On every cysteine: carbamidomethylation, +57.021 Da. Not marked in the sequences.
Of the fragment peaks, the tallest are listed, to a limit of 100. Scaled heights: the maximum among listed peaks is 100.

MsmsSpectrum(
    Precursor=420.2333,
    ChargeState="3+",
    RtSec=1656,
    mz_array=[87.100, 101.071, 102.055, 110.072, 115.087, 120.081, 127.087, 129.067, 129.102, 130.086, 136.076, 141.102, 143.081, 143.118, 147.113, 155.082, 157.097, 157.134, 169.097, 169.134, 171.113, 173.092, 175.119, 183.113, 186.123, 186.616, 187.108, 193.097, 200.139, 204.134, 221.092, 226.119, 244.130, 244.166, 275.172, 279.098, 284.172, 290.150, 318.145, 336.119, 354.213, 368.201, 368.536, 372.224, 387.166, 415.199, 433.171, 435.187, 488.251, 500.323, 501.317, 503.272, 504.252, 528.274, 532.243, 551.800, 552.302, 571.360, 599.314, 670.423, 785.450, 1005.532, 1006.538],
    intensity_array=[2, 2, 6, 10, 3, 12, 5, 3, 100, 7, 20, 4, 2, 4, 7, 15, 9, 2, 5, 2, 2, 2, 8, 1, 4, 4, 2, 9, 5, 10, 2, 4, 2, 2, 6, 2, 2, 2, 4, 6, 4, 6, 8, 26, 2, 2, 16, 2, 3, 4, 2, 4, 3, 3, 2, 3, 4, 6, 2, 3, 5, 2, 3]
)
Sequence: GVPGYDVAKPAGK (almost certain, 99%)
Modified residues: none
Calculated mass: 1257.6717 Da
Mass error: +5.0 ppm
Intensity explained: 83%
Cleavages seen: 10 of 12
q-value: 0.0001
Protein: Uncharacterized protein (PANT1444_LOCUS13276, A0A7S0HM88)
Residues: 235-247
Taxon: Phaeocystis antarctica
Peak assignments: 147.113 [y1 +K] | 204.134 [y2 +G] | 275.172 [y3 +A] | 372.224 [y4 +P] | 186.616 [y4^2] | 500.323 [y5 +K] | 571.360 [y6 +A] | 670.423 [y7 +V] | 785.450 [y8 +D] | 1005.532 [y10 +GY] | 503.272 [y10^2] | 551.800 [y11^2 +P] | 368.201 [y11^3] | 157.097 [b2 +GV] | 528.274 [b11^2] | 130.086 [y1-17] | 186.123 [y2-18] | 187.108 [y2-17] | 354.213 [y4-18] | 129.102 [a2] | 101.071 [internal-AG-28] | 127.087 [internal-PG-28] | 129.067 [internal-AG] | 141.102 [internal-PA-28] | 143.118 [internal-VA-28] | 155.082 [internal-PG] | 169.097 [internal-PA] | 171.113 [internal-VA] | 193.097 [internal-GY-28] | 200.139 [internal-AK] | 221.092 [internal-GY] | 226.119 [internal-PAG] | 279.098 [internal-YD] | 318.145 [internal-PGY] | 336.119 [internal-GYD] | 433.171 [internal-PGYD] | 435.187 [internal-GYDV] | 532.243 [internal-PGYDV] | 136.076 [Imm-Y] | 368.536 [y11^3 13C] | 552.302 [y11^2 13C] | 1006.538 [y10 13C]

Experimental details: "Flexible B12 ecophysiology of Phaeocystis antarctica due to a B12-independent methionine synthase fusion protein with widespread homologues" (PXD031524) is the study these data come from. Taxon: Phaeocystis antarctica. The proteins underwent trypsin digestion. The mass spectrometer was Q Exactive.